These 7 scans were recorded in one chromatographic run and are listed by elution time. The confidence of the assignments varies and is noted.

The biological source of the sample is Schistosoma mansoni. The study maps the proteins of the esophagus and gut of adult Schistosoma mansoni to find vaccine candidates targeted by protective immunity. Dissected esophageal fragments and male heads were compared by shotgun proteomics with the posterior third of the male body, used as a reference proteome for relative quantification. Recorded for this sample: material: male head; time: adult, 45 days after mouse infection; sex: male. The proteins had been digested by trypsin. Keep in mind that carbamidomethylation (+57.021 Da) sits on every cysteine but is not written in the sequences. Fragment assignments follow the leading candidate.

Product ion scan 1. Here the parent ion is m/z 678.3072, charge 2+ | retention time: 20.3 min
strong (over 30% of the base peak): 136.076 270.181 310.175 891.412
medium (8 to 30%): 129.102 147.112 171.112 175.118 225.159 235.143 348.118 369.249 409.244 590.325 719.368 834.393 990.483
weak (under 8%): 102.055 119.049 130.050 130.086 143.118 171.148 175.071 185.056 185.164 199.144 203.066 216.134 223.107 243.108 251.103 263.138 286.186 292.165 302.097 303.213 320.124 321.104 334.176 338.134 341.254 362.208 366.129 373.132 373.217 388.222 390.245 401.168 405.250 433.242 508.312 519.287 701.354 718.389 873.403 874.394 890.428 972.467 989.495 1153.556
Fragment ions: nothing assigned
First choice: no confident match
Observed mass: 1354.600 Da

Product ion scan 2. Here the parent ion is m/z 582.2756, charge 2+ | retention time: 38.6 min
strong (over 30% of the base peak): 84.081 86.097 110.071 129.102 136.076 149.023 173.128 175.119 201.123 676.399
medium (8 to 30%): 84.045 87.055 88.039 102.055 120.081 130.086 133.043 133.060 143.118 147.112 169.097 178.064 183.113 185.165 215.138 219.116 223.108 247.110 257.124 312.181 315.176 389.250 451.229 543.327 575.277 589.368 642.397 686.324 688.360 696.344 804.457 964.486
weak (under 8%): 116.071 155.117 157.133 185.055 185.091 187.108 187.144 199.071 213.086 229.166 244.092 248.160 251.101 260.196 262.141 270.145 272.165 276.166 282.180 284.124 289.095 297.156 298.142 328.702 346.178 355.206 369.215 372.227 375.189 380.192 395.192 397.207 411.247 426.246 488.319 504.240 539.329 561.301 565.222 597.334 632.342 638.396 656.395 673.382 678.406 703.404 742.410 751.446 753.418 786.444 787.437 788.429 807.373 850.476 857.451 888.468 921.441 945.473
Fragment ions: nothing assigned
First choice: unidentified
Observed mass: 1162.537 Da

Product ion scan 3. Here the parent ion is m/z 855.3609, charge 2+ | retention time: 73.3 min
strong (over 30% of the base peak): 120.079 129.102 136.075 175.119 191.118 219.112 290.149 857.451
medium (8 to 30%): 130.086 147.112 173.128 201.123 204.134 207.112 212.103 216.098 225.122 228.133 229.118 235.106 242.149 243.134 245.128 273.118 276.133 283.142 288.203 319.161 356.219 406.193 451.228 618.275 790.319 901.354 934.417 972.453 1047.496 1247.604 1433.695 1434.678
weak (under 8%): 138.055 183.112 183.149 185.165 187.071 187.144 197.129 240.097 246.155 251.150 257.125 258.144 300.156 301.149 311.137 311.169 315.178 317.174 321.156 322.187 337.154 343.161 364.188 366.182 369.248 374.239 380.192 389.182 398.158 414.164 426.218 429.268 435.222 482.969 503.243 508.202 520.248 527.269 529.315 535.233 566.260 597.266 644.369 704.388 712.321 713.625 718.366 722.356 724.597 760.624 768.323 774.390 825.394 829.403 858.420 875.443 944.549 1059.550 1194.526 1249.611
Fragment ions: nothing assigned
First choice: no reliable match
Observed mass: 1708.707 Da

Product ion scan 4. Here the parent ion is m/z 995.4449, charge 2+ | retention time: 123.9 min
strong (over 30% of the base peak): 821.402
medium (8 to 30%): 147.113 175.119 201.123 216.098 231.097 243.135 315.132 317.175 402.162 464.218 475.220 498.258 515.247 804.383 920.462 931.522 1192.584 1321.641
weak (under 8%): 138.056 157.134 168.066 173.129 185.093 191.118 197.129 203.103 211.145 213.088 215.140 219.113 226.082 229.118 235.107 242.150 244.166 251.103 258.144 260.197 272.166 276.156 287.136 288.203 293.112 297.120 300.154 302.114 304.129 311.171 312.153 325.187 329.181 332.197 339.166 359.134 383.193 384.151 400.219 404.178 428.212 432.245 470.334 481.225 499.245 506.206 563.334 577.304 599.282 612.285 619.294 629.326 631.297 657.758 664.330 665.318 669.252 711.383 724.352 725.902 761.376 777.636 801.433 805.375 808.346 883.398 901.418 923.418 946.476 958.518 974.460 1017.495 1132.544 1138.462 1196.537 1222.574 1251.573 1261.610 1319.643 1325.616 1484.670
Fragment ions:
175.119 → y1 +R
498.258 → y3 +WH
724.352 → y5 +PE
821.402 → y6 +P
920.462 → y7 +V
1192.584 → y10 +GSQ
1321.641 → y11 +E
1484.670 → y12 +Y
506.206 → b4
481.225 → y3-NH3
804.383 → y6-NH3
325.187 → QVP internal
359.134 → GWD internal
402.162 → EGSQ internal
First choice: FGWDYEGSQVPPEWHR [highly likely, 95%]
Chemical formula: C93H120N24O26
Calculated mass: 1988.8806 Da
Share of listed intensity explained: 35%
Observed mass: 1988.875 Da

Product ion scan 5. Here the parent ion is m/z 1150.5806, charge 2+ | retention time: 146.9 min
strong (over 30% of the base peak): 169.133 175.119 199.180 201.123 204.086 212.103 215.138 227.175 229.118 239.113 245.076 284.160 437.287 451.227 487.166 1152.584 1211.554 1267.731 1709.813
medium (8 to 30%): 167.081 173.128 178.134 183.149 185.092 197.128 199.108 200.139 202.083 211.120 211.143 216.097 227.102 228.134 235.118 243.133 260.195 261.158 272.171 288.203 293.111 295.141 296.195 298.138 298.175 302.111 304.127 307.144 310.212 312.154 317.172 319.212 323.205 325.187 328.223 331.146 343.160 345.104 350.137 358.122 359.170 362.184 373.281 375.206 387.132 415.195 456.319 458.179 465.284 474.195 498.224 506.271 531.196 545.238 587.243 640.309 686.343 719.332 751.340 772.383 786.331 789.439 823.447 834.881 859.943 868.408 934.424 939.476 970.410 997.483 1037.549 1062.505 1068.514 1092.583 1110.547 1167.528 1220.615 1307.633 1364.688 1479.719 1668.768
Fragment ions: nothing assigned
First choice: no reliable match
Observed mass: 2299.147 Da

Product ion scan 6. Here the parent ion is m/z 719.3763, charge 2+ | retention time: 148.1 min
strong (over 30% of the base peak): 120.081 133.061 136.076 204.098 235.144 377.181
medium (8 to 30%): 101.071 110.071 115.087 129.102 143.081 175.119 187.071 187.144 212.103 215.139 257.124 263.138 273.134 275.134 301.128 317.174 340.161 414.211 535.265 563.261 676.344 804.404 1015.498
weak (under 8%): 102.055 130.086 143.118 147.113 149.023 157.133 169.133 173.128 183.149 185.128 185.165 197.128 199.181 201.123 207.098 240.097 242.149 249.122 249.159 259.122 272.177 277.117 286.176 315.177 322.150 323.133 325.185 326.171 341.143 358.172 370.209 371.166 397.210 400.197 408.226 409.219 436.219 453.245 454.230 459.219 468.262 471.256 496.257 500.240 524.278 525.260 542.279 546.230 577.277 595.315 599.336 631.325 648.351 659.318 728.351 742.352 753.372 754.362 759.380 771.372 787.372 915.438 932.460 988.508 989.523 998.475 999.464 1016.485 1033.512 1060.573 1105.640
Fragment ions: nothing assigned
First choice: unknown
Observed mass: 1436.738 Da

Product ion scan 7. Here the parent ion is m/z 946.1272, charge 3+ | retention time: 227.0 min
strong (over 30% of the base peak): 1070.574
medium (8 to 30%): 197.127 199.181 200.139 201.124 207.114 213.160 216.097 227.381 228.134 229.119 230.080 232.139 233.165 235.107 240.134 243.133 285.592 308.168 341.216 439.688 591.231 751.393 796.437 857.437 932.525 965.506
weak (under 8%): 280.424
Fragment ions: nothing assigned
First choice: unassigned
Observed mass: 2835.360 Da